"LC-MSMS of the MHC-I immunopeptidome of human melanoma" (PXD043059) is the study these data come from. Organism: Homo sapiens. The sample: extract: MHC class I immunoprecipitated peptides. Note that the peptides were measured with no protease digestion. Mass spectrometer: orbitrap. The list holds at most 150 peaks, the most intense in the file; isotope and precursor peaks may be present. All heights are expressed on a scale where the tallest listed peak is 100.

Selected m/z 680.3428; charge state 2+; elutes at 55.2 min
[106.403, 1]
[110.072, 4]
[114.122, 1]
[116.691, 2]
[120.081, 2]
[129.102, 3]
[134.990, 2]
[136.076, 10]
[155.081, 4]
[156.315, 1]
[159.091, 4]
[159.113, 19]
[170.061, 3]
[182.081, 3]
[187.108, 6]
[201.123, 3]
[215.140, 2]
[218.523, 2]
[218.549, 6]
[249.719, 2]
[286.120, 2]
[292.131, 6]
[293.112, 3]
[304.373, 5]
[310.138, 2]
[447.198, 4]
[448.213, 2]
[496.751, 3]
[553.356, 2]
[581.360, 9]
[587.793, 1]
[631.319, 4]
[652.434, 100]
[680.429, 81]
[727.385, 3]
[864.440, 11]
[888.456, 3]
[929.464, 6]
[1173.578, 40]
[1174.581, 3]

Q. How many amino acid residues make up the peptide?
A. A total of 12 residues.

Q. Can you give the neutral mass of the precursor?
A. The value is 1358.671 Da, the product of (m/z − 1.00728) and 2.

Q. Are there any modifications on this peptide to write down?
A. No modification to report.

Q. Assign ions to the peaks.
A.
182.081 y1 +Y
310.138 y2 +Q
447.198 y3 +H
631.319 y5 +AL
888.456 y7 +EK
1173.578 y10 +PGM
187.108 b2 +SV
292.131 y2-H2O
293.112 y2-NH3
159.113 a2
286.120 internal PGM
110.072 H immonium
136.076 Y immonium
1174.581 y10+i

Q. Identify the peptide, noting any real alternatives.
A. SVPGMEKALHQY
Est. probability: 99%

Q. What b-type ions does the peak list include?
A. b2.

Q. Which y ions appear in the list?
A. y1, y2, y3, y5, y7 and y10.

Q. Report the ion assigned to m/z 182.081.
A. The m/z 182.081 peak is y1, meaning the last residue (Y), charge 1+.

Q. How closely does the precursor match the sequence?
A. Theoretical m/z 680.3399; mass error +4.2 ppm.